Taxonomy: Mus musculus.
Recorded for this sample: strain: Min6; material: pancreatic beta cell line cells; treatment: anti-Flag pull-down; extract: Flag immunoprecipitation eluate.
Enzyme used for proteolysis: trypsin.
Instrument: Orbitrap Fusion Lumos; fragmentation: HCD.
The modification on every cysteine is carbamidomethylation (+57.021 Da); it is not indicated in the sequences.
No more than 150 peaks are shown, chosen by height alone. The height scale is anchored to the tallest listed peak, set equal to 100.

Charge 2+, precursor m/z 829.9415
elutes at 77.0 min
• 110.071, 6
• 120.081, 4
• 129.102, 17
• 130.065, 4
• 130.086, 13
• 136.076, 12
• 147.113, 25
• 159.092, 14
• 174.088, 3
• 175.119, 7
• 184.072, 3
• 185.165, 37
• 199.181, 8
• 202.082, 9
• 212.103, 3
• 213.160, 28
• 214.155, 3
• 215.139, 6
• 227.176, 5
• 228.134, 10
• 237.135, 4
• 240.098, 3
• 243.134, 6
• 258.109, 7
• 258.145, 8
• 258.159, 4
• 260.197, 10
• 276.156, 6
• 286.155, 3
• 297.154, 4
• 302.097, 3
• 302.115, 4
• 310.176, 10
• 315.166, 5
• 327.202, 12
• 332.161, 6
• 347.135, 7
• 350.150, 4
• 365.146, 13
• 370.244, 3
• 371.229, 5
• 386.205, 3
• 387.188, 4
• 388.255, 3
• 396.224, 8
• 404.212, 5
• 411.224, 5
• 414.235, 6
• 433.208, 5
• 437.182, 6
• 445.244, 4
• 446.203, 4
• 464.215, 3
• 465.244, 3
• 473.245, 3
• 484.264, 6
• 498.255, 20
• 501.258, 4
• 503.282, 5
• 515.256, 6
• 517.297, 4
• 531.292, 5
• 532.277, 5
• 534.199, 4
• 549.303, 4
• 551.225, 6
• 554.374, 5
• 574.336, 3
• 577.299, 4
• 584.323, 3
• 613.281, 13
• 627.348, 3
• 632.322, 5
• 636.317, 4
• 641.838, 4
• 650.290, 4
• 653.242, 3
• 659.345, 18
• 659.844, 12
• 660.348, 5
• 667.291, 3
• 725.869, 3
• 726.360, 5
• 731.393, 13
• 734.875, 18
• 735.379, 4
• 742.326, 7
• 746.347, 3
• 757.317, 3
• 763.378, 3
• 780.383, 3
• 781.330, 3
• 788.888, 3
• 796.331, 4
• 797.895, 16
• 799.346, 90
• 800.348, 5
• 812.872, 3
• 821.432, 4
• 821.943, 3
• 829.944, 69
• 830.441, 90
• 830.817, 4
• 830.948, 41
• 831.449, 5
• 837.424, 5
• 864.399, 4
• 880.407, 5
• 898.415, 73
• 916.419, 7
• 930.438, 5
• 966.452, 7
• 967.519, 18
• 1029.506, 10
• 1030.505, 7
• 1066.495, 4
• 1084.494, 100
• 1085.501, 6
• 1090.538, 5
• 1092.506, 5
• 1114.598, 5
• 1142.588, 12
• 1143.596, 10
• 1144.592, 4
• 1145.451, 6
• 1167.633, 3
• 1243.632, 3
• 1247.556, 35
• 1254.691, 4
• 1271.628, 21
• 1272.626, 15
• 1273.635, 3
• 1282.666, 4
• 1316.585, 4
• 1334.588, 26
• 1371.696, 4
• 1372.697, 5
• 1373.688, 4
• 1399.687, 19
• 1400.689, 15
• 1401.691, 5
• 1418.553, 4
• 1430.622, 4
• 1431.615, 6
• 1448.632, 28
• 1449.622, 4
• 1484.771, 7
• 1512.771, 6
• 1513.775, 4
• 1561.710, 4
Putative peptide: LIDERECLLEQIK
Certainty: very strong, 99%
Other contenders: none
Explained intensity: 39% | Bond coverage: 9 of 12 | Observed mass: 1657.868 Da | Order taken from the database: E4-R5, E6-C7
Marked peaks:
* 147.11 = y1 +K
* 260.20 = y2 +I
* 388.26 = y3 +Q
* 517.30 = y4 +E
* 659.35 = y10^2+
* 227.18 = b2 +LI
* 627.35 = b5 +DER
* 916.42 = b7 +EC
* 1029.51 = b8 +L
* 515.26 = b8^2+
* 1142.59 = b9 +L
* 1271.63 = b10 +E
* 636.32 = b10^2+
* 1399.69 = b11 +Q
* 1512.77 = b12 +I
* 129.10 = y1-18
* 130.09 = y1-17
* 370.24 = y3-18
* 371.23 = y3-17
* 898.42 = b7-18
* 199.18 = a2
* 1114.60 = a9
* 1243.63 = a10
* 1371.70 = a11
* 1484.77 = a12
* 821.43 = parent-17^2+
* 829.94 = parent^2+
* 659.84 = y10^2+ 13C
* 660.35 = y10^2+ 13C2
* 830.44 = parent^2+ 13C
* 830.95 = parent^2+ 13C2
* 831.45 = parent^2+ 13C3
* 1030.51 = b8 13C
* 1143.60 = b9 13C
* 1144.59 = b9 13C2
* 1272.63 = b10 13C
* 1273.64 = b10 13C2
* 1372.70 = a11 13C
* 1400.69 = b11 13C
* 1401.69 = b11 13C2
* 1513.78 = b12 13C
Looks chimeric with: VLNSYWVGEDSTYK (2+, m/z 830.90): b2 213.16, y2 310.18, b3 327.20, y3 411.22, b4 414.24, y4 498.26, b5 577.30, y5 613.28, y6 742.33, b6 763.38, y7 799.35, y9 1084.49, y10 1247.56, y11 1334.59, y12 1448.63, y13 1561.71